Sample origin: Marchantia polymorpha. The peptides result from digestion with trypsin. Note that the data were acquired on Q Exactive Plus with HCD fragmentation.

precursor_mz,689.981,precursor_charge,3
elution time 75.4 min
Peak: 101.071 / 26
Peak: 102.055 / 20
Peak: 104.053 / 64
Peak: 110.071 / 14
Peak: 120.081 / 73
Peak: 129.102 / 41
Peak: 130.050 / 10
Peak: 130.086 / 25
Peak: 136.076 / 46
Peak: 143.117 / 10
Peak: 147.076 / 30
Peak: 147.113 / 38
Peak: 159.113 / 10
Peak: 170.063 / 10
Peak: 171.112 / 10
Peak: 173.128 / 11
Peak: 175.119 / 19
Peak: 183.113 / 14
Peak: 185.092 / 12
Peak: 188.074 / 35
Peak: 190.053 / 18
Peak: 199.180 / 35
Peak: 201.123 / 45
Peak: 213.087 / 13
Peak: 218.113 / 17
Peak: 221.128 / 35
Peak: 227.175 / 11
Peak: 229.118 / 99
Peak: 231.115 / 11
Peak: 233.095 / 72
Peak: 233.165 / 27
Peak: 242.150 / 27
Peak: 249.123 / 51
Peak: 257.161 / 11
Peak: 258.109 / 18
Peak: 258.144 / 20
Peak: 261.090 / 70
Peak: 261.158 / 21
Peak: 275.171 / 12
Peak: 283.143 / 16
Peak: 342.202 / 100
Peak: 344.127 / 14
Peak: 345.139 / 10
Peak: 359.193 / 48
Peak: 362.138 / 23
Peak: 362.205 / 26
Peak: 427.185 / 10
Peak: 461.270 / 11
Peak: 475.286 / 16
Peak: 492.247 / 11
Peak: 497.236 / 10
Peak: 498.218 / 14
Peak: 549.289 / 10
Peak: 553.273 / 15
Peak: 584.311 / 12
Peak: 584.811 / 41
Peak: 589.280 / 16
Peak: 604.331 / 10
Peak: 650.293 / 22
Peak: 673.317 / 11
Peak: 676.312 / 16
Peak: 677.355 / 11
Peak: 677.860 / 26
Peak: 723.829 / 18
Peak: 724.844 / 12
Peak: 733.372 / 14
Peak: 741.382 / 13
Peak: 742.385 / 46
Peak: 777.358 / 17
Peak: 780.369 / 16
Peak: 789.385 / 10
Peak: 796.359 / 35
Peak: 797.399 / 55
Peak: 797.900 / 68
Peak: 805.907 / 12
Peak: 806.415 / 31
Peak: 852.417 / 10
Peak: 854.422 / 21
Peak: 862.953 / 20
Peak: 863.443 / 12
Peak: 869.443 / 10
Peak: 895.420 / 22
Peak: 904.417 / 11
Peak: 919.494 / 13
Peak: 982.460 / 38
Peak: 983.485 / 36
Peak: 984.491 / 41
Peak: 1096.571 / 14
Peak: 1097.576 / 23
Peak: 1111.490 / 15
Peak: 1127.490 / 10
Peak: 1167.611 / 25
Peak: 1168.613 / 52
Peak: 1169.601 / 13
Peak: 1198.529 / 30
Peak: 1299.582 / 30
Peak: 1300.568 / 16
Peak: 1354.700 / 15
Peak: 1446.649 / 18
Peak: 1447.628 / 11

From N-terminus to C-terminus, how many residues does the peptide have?
Number of residues: 18.

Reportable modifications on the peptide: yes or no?
No, none.

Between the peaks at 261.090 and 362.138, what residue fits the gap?
The separation is 101.048, consistent with threonine (T) at residue mass 101.048.

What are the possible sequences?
{"METFLFTSESVNEGHPDK": "99%"}

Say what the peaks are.
102.06 is imm. E, 104.05 is imm. M, 110.07 is imm. H, 120.08 is imm. F, 129.10 is y1-H2O, 130.09 is y1-NH3, 147.11 is y1, 233.10 is a2, 261.09 is b2, 344.13 is b3-H2O, 359.19 is y3, 362.14 is b3, 362.21 is TFL internal, 553.27 is y5, 650.29 is y12^2+, 723.83 is y13^2+, 780.37 is y14^2+, 796.36 is y7, 895.42 is y8, 904.42 is y16^2+, 982.46 is y9, 1111.49 is y10, 1198.53 is y11, 1299.58 is y12, 1446.65 is y13
Probably mixed in: IDLIQESVAINQHESIQK/3 at m/z 689.04, with 229.12 is b2, 275.17 is y2, 342.20 is b3, 475.29 is y4, 604.33 is y5, 869.44 is y7, 983.49 is y8, 1096.57 is y9, 1167.61 is y10